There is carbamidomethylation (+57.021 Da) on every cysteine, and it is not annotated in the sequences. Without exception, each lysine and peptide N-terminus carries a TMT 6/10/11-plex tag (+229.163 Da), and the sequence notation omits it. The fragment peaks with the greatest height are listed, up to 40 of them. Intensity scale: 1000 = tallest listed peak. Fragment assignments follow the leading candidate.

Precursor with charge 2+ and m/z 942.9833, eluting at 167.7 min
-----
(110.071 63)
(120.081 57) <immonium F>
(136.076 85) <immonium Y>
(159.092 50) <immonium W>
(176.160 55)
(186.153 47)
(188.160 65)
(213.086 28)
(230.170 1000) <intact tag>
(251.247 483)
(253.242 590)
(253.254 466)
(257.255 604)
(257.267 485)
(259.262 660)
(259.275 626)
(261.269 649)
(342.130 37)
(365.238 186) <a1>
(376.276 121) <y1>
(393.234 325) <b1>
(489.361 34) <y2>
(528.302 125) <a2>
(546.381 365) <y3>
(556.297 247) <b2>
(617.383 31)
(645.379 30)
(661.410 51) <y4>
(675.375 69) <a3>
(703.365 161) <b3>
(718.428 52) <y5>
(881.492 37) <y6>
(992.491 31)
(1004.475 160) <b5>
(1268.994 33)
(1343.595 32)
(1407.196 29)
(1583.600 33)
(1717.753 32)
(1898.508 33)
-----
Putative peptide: YYFWDYGN[Deamidated]GLK
Match probability: 99%
Close rivals: n/a
Modifications: deamidation on N8; Formula: C87[13C]8H127N15[15N]2O23; Calculated mass: 1883.9500 Da; Intensity explained: 38%; Backbone bonds with an ion: 9 of 10; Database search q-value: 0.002; Source protein: Signal peptidase complex subunit 3 (MGAL_10B076934, A0A8B6FDM2)

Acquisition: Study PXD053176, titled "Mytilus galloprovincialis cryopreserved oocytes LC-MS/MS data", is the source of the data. Sample origin: Mytilus galloprovincialis. Experimental condition: material: oocytes; multiplexed conditions: seawater control, DMSO 1.5 M, ethylene glycol 1.5 M, each cryoprotectant with flash freezing or monitored slow freezing; fraction: 6. Digestion: trypsin. Instrument for these spectra: LTQ Orbitrap Elite.